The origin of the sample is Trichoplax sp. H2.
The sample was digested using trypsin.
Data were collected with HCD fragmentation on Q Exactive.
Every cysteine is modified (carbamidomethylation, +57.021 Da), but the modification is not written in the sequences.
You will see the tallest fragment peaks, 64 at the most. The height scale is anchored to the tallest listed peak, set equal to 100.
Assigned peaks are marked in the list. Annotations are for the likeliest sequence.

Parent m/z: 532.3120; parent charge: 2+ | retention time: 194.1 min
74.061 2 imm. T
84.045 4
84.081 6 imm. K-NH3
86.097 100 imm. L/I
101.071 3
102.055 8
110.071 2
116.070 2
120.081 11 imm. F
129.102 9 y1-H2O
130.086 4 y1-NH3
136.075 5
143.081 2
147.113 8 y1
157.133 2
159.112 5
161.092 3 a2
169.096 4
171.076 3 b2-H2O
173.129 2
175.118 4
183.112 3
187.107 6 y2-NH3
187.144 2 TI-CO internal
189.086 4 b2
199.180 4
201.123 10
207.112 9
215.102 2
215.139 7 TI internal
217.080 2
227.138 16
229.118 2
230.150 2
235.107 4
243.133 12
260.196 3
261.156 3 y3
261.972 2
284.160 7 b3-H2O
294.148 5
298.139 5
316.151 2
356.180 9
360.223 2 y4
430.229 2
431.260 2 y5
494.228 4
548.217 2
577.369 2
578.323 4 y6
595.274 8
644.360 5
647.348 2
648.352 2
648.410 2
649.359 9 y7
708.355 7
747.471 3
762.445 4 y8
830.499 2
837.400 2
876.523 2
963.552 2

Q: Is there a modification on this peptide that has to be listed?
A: Negative.

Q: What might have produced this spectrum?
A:
* STIIAFAVGGK - 99%
Probable co-eluting peptide: VSEVAFGIIK (2+, m/z 531.81): y2 260.196, b3 316.151, y5 577.369, y6 648.410, y7 747.471, y9 963.552